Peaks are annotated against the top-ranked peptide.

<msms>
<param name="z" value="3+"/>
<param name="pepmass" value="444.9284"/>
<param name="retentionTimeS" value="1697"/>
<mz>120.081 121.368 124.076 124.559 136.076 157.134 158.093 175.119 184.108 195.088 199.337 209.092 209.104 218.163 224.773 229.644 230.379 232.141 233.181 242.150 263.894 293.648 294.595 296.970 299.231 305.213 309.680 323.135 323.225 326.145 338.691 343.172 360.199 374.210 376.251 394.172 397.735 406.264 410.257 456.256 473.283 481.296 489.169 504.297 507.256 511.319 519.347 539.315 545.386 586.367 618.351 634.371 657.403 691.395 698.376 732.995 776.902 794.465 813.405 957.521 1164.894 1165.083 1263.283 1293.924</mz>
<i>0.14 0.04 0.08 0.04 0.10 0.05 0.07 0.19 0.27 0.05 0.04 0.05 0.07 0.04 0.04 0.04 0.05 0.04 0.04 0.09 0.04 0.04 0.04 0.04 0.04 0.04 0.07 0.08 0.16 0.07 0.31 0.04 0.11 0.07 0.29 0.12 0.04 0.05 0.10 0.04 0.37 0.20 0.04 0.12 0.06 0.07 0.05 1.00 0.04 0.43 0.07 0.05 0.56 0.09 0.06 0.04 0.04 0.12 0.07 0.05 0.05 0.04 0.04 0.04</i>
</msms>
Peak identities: y1 at 175.119; y2 at 232.141; y3 at 360.199; y4 at 473.283; y5 at 586.367; y6 at 657.403; y7 at 794.465; y7++ at 397.735; y8 at 957.521; b1 at 376.251; b2 at 539.315; b3++ at 338.691; b4++ at 374.210; y1-NH3 at 158.093; y3-NH3 at 343.172; y4-NH3 at 456.256; a2 at 511.319; internal HA at 209.104; internal LQ at 242.150; imm Y at 136.076; whole tag at 305.213
Putative peptide: [TMTpro]-AYHAILQGR
Match confidence: very high, 99%
Chemical formula: C54[13C]7H98N16[15N]2O15
Mass error: -0.1 ppm
Cleavages seen: 8 of 8
Source protein: Focadhesin (Focad, A2AKG8)
Location: 897-905
Species: Mus musculus
Measured neutral mass: 1331.763 Da

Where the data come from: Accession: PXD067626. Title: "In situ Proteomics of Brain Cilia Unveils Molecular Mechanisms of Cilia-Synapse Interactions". The sample analysed here came from Mus musculus. The protein sample was treated with trypsin for digestion. How were the ions fragmented? By HCD.